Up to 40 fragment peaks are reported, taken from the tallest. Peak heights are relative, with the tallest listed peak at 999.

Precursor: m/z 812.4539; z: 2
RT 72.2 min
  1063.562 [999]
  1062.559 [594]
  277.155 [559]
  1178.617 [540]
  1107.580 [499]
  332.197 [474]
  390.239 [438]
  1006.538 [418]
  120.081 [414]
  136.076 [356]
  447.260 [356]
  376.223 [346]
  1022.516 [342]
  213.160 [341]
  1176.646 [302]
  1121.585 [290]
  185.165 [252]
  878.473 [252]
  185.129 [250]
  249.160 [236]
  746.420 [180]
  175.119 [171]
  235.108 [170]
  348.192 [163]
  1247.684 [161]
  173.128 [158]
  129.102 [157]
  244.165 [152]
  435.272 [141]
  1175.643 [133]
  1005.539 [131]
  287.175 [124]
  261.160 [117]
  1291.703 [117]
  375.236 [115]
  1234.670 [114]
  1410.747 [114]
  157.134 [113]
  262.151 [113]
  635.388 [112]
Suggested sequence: IYLIVGSDSFTALPK
Confidence: good
Modifications: none
Elemental formula: C77H122N16O22
Precursor error: +0.8 ppm
Share of listed intensity explained: 33%
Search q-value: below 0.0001
Measured neutral mass: 1622.893 Da
Fragment assignments:
  1063.562 [999] = none
  1062.559 [594] = none
  277.155 [559] = b2
  1178.617 [540] = b11-H2O
  1107.580 [499] = none
  332.197 [474] = none
  390.239 [438] = b3
  1006.538 [418] = none
  120.081 [414] = immonium F
  136.076 [356] = immonium Y
  447.260 [356] = none
  376.223 [346] = none
  1022.516 [342] = y10
  213.160 [341] = none
  1176.646 [302] = none
  1121.585 [290] = y11
  185.165 [252] = none
  878.473 [252] = none
  185.129 [250] = none
  249.160 [236] = a2
  746.420 [180] = none
  175.119 [171] = none
  235.108 [170] = none
  348.192 [163] = none
  1247.684 [161] = none
  173.128 [158] = none
  129.102 [157] = y1-H2O
  244.165 [152] = y2
  435.272 [141] = none
  1175.643 [133] = none
  1005.539 [131] = none
  287.175 [124] = none
  261.160 [117] = none
  1291.703 [117] = none
  375.236 [115] = none
  1234.670 [114] = y12
  1410.747 [114] = none
  157.134 [113] = none
  262.151 [113] = none
  635.388 [112] = none
Apparently also in the isolation window: LAFLATQNEFLLSR, 2+, precursor 811.95. Ions: y1 175.119, b2 185.129, y2 262.151, b3 332.197, y3 375.236, y5 635.388, y7 878.473, y8 1006.538, y9 1107.580, y11 1291.703

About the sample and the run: Organisms in this study: Sulfurospirillum multivorans and Sulfurospirillum cavolei NBRC 109482. Cleavage enzyme: trypsin. Spectra were recorded on Orbitrap Fusion using HCD fragmentation.